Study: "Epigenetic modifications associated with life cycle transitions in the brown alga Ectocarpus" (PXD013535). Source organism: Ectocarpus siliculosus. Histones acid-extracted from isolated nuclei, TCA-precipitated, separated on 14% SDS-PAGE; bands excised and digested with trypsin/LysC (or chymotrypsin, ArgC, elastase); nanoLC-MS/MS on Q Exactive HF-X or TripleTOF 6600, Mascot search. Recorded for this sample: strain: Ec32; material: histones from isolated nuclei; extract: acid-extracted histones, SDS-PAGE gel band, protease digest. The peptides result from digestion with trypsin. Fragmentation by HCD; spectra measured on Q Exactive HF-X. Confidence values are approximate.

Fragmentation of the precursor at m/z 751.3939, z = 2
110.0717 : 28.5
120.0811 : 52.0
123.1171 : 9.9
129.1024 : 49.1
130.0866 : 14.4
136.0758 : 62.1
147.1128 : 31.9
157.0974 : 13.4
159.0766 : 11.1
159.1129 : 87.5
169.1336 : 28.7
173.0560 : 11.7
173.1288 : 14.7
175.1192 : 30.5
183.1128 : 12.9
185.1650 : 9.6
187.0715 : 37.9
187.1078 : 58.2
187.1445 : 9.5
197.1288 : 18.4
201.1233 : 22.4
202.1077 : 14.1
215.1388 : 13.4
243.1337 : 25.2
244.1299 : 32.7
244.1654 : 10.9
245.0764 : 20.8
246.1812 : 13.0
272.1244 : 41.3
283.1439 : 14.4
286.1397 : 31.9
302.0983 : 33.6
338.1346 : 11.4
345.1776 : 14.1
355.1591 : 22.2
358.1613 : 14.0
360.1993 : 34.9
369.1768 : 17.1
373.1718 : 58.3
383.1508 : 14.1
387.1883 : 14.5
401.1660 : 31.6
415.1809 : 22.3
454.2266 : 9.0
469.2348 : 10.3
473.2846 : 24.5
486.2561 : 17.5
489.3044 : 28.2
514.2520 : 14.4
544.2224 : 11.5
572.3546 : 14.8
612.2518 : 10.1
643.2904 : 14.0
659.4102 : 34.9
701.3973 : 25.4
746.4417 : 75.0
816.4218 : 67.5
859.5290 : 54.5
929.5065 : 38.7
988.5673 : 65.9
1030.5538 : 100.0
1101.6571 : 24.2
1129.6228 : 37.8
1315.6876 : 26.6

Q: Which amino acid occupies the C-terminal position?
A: Arginine, symbol R.

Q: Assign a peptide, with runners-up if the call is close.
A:
1. SVGEVTIDQ[Deamidated]VIGGAR	0.99

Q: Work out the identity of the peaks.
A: {"a2": 159.1129, "y1": 175.1192, "b2": 187.1078, "b3": 244.1299, "internal VGE": 286.1397, "a4": 345.1776, "b4-H2O": 355.1591, "internal IDQ[Deamidated]": 358.1613, "y4": 360.1993, "b4": 373.1718, "internal GEVT": 387.1883, "b5-H2O": 454.2266, "y5": 473.2846, "y6": 572.3546, "y7": 701.3973, "y8": 816.4218, "y9": 929.5065, "y10": 1030.5538, "y11": 1129.6228, "y13": 1315.6876}

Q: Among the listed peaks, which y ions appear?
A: y1, y4, y5, y6, y7, y8, y9, y10, y11 and y13.